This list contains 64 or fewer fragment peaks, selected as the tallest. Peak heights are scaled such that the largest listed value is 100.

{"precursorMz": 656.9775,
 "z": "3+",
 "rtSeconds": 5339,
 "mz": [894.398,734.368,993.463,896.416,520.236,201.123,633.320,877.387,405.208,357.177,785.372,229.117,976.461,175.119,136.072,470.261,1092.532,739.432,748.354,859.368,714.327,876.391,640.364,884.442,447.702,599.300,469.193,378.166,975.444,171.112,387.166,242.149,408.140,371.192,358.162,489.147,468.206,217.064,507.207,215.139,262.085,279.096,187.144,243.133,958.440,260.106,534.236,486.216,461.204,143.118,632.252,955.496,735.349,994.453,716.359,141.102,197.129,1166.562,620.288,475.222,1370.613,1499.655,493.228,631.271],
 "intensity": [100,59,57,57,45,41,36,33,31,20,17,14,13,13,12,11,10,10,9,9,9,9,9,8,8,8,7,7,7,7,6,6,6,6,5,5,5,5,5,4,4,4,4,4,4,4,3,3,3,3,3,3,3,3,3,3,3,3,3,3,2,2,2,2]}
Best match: DLQLEDYVVC[Carbamidomethyl]TLDTER (confidence 99%)
Modified residues: carbamidomethylation on C10
Formula: C83H133N21O32S
Intensity explained: 75%
Bond coverage: 13 of 15
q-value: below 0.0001
Source protein: FK506-binding protein (SMACR_02962, A0A8S9A086)
Measured neutral mass: 1967.911 Da
Order not shown by the fragments: D1-L2, T14-E15
Fragment matches: {"y7": 894.40, "y6": 734.37, "y8": 993.46, "y4": 520.24, "a2": 201.12, "y5": 633.32, "b7": 877.39, "y3": 405.21, "b3": 357.18, "b2": 229.12, "b8": 976.46, "y1": 175.12, "b4": 470.26, "y9": 1092.53, "b6": 714.33, "y7-H2O": 876.39, "y7++": 447.70, "b5": 599.30, "internal-DYV": 378.17, "y8-H2O": 975.44, "internal-LQ": 242.15, "internal-EDY": 408.14, "internal-QLE": 371.19, "internal-LED": 358.16, "internal-EDYV": 507.21, "internal-TL": 215.14, "internal-C[Carbamidomethyl]T": 262.09, "internal-DY": 279.10, "internal-TL-CO": 187.14, "internal-LE": 243.13, "b8-H2O": 958.44, "internal-VC[Carbamidomethyl]": 260.11, "internal-QLED": 486.22, "y6-H2O": 716.36, "internal-TL-H2O": 197.13, "y11": 1370.61, "y12": 1499.66}

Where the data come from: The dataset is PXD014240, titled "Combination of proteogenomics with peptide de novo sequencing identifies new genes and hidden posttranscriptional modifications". Sample from Sordaria macrospora. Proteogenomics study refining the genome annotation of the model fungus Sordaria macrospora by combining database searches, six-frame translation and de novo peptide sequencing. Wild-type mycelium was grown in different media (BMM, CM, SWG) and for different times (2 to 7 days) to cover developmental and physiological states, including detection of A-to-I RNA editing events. Recorded for this sample: strain: R19027 (wild type); genotype: wild type; genome: PRJNA391581; material: mycelium; time: 7 days; medium: BMM liquid medium; method: trypsin digestion, pH 8. Protease: trypsin.